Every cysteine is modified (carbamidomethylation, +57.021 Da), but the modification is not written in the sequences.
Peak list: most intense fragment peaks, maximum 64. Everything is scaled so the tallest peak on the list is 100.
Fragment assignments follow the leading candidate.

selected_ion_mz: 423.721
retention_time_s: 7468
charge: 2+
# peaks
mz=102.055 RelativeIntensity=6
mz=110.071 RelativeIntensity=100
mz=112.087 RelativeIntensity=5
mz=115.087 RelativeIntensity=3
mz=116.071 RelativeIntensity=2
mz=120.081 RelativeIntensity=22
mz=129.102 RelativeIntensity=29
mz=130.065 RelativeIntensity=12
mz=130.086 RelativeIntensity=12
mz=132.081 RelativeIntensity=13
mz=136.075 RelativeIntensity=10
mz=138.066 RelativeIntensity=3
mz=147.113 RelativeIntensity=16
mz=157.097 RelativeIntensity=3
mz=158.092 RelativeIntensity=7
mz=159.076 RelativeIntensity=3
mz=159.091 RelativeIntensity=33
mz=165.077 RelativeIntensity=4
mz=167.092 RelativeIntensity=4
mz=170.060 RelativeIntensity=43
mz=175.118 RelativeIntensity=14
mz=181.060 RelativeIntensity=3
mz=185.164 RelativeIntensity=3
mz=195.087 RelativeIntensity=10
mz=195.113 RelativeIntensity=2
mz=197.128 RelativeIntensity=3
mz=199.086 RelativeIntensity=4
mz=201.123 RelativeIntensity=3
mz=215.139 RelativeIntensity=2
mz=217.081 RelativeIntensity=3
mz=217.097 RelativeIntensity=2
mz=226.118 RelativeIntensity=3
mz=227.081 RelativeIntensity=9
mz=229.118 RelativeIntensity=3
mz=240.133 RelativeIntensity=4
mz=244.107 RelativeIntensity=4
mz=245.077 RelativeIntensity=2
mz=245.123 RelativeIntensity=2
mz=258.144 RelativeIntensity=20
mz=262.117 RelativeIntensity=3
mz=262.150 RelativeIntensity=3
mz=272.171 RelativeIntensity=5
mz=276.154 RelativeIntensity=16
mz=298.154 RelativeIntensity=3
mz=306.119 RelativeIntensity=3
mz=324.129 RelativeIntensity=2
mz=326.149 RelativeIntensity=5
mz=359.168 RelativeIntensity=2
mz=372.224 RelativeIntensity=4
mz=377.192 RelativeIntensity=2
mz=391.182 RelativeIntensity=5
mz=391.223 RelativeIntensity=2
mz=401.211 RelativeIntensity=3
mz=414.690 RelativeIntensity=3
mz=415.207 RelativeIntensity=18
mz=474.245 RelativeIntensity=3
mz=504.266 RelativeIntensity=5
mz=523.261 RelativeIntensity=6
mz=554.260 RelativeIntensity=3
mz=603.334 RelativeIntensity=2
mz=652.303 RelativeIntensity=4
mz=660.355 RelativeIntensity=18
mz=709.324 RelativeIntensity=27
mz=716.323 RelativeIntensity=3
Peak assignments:
m/z 102.055: Imm-E
m/z 129.102: y1-H2O
m/z 130.086: y1-NH3
m/z 147.113: y1
m/z 159.091: Imm-W
m/z 244.107: b2
m/z 258.144: y2-H2O
m/z 276.154: y2
m/z 391.182: y3
m/z 415.207: precursor-NH3²⁺
m/z 504.266: y4
m/z 603.334: y5
m/z 660.355: y6
Ranked matches:
#1 WGVIDEK | 0.99
Modified residues: none
Theoretical neutral mass: 845.4283 Da
Share of listed intensity explained: 32%
Bond coverage: 6 of 6
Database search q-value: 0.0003
Protein: Calponin-homology (CH) domain-containing protein (Bm7639, A0A4E9FH07)
Location: 2596-2602
Taxon: Brugia malayi
Residues whose order the peaks leave open: none
Apparently also in the isolation window: HGEFNSR (2+), giving y1 175.118, b2 195.087, y2 262.150, b3 324.129, y4 523.261, y5 652.303, y6 709.324

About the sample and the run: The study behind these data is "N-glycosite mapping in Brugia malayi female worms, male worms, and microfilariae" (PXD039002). In terms of species, the sample is from Brugia malayi. Sample details: material: whole worms; time: adult male; treatment: PNGase F deglycosylation in 18O water; extract: total tryptic peptides (no enrichment). Proteolysis was carried out with trypsin. Acquisition instrument: Q Exactive.